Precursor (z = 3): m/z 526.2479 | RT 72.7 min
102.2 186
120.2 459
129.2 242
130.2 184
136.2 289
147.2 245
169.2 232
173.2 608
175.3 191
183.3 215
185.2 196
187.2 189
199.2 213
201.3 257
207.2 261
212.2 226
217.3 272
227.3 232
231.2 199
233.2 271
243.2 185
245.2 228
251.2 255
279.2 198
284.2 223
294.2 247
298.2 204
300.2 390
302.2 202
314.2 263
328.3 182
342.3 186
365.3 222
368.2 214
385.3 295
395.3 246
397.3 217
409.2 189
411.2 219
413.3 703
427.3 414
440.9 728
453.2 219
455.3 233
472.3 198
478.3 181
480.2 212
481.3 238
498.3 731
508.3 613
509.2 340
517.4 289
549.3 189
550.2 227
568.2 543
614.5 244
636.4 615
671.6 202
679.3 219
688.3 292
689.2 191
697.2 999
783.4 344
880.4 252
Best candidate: [Acetyl]-HASDDEPFSALAFK (0.80)
Peak annotations:
102.2 186 none
120.2 459 Imm-F
129.2 242 none
130.2 184 none
136.2 289 none
147.2 245 y1
169.2 232 none
173.2 608 none
175.3 191 none
183.3 215 y3++
185.2 196 none
187.2 189 none
199.2 213 none
201.3 257 none
207.2 261 none
212.2 226 none
217.3 272 none
227.3 232 b4++
231.2 199 none
233.2 271 none
243.2 185 none
245.2 228 none
251.2 255 b2
279.2 198 none
284.2 223 none
294.2 247 y2
298.2 204 none
300.2 390 none
302.2 202 none
314.2 263 none
328.3 182 none
342.3 186 none
365.3 222 y3
368.2 214 none
385.3 295 none
395.3 246 none
397.3 217 none
409.2 189 none
411.2 219 none
413.3 703 none
427.3 414 none
440.9 728 y8++
453.2 219 b4
455.3 233 none
472.3 198 none
478.3 181 y4
480.2 212 none
481.3 238 none
498.3 731 none
508.3 613 none
509.2 340 none
517.4 289 none
549.3 189 y5
550.2 227 b10++ or b5-H2O
568.2 543 b5
614.5 244 none
636.4 615 y6
671.6 202 none
679.3 219 none
688.3 292 none
689.2 191 none
697.2 999 b6
783.4 344 y7
880.4 252 y8

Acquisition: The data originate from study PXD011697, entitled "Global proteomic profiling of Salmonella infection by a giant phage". Organism: Salmonella phage SPN3US. Proteolysis was carried out with trypsin. Mass spectrometer: Orbitrap Fusion Lumos. Fragment tolerance: 0.5 m/z.